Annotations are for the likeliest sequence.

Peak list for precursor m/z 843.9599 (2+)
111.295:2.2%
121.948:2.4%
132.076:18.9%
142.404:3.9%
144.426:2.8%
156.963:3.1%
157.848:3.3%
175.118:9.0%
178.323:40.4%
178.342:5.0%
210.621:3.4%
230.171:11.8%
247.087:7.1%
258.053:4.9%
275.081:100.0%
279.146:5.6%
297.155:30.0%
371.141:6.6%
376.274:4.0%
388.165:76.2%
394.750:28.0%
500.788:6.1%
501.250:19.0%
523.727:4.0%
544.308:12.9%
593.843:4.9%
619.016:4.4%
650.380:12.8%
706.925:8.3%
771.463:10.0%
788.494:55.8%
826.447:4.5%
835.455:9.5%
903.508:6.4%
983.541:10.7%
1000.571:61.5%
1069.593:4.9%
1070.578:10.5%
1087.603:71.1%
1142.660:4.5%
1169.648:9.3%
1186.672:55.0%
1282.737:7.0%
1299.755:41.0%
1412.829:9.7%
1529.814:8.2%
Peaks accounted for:
175.118 → y1 +R
788.494 → y6
903.508 → y7 +D
1000.571 → y8 +P
500.788 → y8++
1087.603 → y9 +S
544.308 → y9++
1186.672 → y10 +V
593.843 → y10++
1299.755 → y11 +I
650.380 → y11++
1412.829 → y12 +I
706.925 → y12++
275.081 → b2 +NC[Carbamidomethyl]
388.165 → b3 +I
501.250 → b4 +I
771.463 → y6-NH3
983.541 → y8-NH3
1069.593 → y9-H2O
1070.578 → y9-NH3
1169.648 → y10-NH3
1282.737 → y11-NH3
258.053 → b2-NH3
371.141 → b3-NH3
247.087 → a2
835.455 → parent-NH3++
230.171 → tag ion
Peptide matches:
1. NC[Carbamidomethyl]IIVSPDAGGAK[TMT6plex]R (99%)
Mods: carbamidomethylation on C2 and a TMT 6/10/11-plex tag on K13 | Elemental formula: C68[13C]4H124N21[15N]O22S | Mass error: -2.0 ppm | Matched intensity: 78% | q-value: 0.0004 | Order not fixed by the main ion series: N1-C2, A9-K13

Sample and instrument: Biological source: Homo sapiens. Sample details: material: cultured cells. For digestion, trypsin was used. Acquisition details: instrument Orbitrap Fusion Lumos, fragmentation HCD.